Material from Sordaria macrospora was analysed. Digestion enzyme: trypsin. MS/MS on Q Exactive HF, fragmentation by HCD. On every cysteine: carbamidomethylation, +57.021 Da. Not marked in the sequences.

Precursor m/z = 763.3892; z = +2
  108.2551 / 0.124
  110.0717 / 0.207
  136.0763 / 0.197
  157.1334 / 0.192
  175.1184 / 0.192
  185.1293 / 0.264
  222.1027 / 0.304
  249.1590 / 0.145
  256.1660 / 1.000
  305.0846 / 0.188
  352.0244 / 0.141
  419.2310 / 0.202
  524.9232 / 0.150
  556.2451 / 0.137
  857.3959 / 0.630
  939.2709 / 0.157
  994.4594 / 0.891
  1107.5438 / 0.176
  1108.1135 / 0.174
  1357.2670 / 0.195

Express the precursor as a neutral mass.
A neutral mass of 1524.764 Da follows from (m/z − 1.00728) × 2.

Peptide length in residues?
13 amino acid residues.

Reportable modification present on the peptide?
The answer is no.

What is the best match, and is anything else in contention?
ALAYIHSQGICHR - 99%

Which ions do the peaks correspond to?
b3 256.1660, y8 994.4594, y7 857.3959, b2 185.1293, immonium H 110.0717, b4 419.2310, immonium Y 136.0763, y1 175.1184, a2 157.1334, y9 1107.5438

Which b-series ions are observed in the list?
b2, b3 and b4.

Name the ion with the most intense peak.
It is b3 at m/z 256.1660: the first 3 residues (ALA), charge 1+.

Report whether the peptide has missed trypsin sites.
There are none.

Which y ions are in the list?
y1, y7, y8 and y9.